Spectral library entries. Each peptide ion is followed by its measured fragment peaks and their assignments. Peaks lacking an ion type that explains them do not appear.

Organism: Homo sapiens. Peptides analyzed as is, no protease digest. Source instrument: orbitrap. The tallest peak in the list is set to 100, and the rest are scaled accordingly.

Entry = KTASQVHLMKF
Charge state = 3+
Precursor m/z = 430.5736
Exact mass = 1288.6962
101.070, 12.9 (imm(Q))
110.072, 47.8 (imm(H))
120.081, 100.0 (imm(F))
145.097, 37.2 (internal TA-CO)
166.087, 42.6 (y1)
173.093, 37.9 (internal TA)
251.151, 12.9 (internal HL)
260.145, 8.8 (internal MK)
294.182, 24.3 (y2)
433.249, 10.5 (b8 2+)
499.255, 9.8 (b5-NH3)
538.309, 13.4 (y4)
615.350, 9.1 (b6)
675.368, 38.0 (y5)
735.377, 23.5 (b7-NH3)
752.405, 28.8 (b7)
774.431, 10.3 (y6)
989.528, 52.7 (y8)
996.527, 8.8 (b9)
1060.566, 22.2 (y9)
1143.604, 12.2 (y10-H2O)
1161.612, 26.0 (y10)
1289.708, 26.2 (precursor)
$$$$
Probability correct: 0.99

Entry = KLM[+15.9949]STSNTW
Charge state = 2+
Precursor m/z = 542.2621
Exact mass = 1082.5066
84.081, 32.4 (imm(K-NH3))
86.097, 16.9 (imm(L/I))
87.056, 7.2 (imm(N))
159.092, 40.4 (imm(W))
205.097, 100.0 (y1)
288.134, 9.1 (y2-H2O)
306.144, 28.6 (y2)
325.225, 7.1 (b3-CH4SO)
389.224, 15.0 (b3)
402.177, 4.2 (y3-H2O)
440.217, 7.9 (b8 2+)
559.291, 4.0 (b5-H2O)
577.305, 8.3 (b5)
664.336, 9.9 (b6)
714.375, 9.6 (b7-CH4SO)
761.352, 10.1 (b7-NH3)
778.378, 42.9 (b7)
861.414, 10.7 (b8-H2O)
879.418, 23.3 (b8)
$$$$
Probability correct: 0.99